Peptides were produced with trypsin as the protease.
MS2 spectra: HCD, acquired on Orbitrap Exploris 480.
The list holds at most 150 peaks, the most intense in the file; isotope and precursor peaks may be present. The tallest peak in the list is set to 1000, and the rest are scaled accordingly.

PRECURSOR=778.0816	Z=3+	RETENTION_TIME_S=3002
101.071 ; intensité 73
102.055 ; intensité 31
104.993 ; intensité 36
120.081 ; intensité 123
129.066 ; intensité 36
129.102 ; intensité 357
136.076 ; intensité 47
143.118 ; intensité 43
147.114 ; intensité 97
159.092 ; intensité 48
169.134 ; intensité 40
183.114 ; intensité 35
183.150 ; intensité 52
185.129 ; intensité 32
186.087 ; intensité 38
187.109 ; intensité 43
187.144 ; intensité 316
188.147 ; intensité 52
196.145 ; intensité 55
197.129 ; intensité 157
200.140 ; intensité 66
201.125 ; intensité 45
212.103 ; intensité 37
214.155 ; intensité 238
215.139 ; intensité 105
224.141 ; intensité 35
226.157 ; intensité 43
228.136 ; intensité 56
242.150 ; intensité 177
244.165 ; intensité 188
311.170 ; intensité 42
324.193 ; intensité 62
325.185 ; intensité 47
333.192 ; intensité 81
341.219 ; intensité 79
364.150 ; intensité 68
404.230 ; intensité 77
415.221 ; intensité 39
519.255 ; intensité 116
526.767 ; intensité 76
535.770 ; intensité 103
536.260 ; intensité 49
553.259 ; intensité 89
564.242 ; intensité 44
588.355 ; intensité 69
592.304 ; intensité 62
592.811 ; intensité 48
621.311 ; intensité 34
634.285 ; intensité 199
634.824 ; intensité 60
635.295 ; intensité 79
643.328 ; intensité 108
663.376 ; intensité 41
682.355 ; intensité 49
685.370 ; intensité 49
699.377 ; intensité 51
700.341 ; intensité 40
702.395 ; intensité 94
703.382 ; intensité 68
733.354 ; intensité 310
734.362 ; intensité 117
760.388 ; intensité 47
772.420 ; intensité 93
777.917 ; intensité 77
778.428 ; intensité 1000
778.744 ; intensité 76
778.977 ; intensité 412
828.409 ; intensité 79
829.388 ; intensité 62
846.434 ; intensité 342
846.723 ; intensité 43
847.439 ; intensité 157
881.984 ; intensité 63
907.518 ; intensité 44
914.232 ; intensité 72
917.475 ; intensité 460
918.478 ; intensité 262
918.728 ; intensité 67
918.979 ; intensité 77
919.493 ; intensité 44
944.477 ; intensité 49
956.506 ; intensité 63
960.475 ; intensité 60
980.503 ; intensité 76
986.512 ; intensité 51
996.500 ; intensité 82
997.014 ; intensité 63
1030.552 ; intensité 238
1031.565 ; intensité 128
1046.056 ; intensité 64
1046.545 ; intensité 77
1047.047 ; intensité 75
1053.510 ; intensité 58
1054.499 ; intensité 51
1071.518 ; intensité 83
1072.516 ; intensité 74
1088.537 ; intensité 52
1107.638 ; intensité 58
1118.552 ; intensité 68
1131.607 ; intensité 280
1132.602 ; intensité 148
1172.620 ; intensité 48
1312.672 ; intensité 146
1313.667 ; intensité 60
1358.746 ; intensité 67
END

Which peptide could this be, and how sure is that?
1. QLVNDFEKNITLAIVDDAWK, probability 99%

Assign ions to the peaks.
101.071 [a1] | 102.055 [Imm-E] | 120.081 [Imm-F] | 129.102 [y1-H2O] | 147.114 [y1] | 159.092 [Imm-W] | 185.129 [int LA] | 187.144 [int IT-CO] | 188.147 [int IT-CO 13C] | 197.129 [int IT-H2O] | 200.140 [int NI-CO] | 214.155 [a2] | 215.139 [int IT] | 224.141 [b2-H2O] | 228.136 [int NI] | 242.150 [b2] | 324.193 [b3-NH3] | 333.192 [y2] | 341.219 [b3] | 404.230 [y3] | 519.255 [y4] | 535.770 [b9-H2O++] | 536.260 [b9-NH3++] | 553.259 [b5-NH3] | 592.304 [b10-H2O++] | 592.811 [b10-H2O++ 13C] | 634.285 [y5] | 643.328 [b11-NH3++] | 699.377 [b12-H2O++] | 700.341 [b6-NH3] | 733.354 [y6] | 734.362 [y6 13C] | 829.388 [b7-NH3] | 846.434 [y7] | 847.439 [y7 13C] | 881.984 [y15++] | 917.475 [y8] | 918.478 [y8 13C] | 956.506 [b17-NH3++] | 996.500 [y17++] | 1030.552 [y9] | 1046.056 [y18++] | 1071.518 [b9-NH3] | 1072.516 [b9-NH3 13C] | 1088.537 [b9] | 1131.607 [y10] | 1132.602 [y10 13C] | 1358.746 [y12]